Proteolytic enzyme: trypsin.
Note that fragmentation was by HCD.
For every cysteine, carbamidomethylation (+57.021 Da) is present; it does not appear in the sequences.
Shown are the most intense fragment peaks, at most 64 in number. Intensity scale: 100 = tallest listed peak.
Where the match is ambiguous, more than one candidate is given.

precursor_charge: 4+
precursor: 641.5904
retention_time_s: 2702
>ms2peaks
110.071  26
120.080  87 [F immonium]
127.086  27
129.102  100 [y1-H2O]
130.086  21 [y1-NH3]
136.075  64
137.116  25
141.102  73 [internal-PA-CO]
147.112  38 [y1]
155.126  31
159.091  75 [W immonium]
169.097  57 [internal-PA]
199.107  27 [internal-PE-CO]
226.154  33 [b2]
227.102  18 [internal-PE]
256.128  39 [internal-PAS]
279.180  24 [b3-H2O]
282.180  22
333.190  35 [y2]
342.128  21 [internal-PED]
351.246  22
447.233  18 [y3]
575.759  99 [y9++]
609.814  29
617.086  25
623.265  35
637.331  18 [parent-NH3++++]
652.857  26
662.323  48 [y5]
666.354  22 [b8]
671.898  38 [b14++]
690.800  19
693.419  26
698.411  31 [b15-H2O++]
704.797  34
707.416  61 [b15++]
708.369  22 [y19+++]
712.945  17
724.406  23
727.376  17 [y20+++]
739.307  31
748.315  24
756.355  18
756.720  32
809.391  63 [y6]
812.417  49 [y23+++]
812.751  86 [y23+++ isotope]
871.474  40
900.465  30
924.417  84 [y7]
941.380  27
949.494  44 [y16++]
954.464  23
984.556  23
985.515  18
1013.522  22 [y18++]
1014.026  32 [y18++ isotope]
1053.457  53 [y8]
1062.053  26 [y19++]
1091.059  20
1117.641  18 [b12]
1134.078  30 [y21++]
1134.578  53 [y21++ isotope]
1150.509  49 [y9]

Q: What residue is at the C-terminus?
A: Lysine (K).

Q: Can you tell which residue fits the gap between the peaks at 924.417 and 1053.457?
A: Delta = 129.040; match: glutamate (E) (residue mass 129.043).

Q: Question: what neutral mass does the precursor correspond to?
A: 2562.332 Da, where the mass equals 4 times (m/z − 1.00728).

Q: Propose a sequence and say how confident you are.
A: {"KPASGPGAVVRPPKAPEDFSQNWK": 0.99}